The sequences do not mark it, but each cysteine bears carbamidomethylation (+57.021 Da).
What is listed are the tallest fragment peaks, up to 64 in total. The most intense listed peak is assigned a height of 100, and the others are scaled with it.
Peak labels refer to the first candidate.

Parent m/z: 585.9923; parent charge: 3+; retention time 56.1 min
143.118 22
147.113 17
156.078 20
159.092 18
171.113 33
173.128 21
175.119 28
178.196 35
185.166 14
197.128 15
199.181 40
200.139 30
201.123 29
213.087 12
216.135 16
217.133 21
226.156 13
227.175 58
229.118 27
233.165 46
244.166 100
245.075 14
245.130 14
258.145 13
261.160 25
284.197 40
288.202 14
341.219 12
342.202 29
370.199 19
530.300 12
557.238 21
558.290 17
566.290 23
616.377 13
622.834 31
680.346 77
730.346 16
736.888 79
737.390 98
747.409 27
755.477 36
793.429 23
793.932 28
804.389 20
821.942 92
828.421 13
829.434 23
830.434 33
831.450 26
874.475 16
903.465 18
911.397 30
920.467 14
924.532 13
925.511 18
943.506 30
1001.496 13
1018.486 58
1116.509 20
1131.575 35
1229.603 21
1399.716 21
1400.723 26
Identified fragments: a2 (143.118), y1 (147.113), b2 (171.113), y2-H2O (226.156), y2 (244.166), b3 (284.197), ILD internal (342.202), y9^2 (566.290), y10^2 (622.834), y11^2 (680.346), y12^2 (736.888), y12^2 M+1 (737.390), y13^2 (793.429), y13^2 M+1 (793.932), y14^2 (821.942), y7 (903.465), y8 (1018.486), y9 (1131.575)
Match: LGILDLLDEE(+14.02)CKVPK [doubtful]; else LGILDLLDE(+14.02)ECKVPK [doubtful]; else LGILDLLDEECK(+14.02)VPK [doubtful]
The fragments leave the site open.
Source protein: Unconventional myosin-Vb (MYO5B, Q9ULV0)
Protein positions: 504-518
Organism: Homo sapiens
Neutral mass: 1754.955 Da

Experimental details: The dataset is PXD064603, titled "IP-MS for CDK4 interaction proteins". Sample species: Homo sapiens. Recorded for this sample: strain: HEK-293T; material: cells; genotype: Flag empty vector; treatment: anti-Flag immunoprecipitation; time: 48 h after transfection; extract: Flag M2-agarose pull-down, SDS-PAGE. Enzymatic digestion was performed using trypsin. MS2 spectra: HCD, acquired on Orbitrap Fusion Lumos.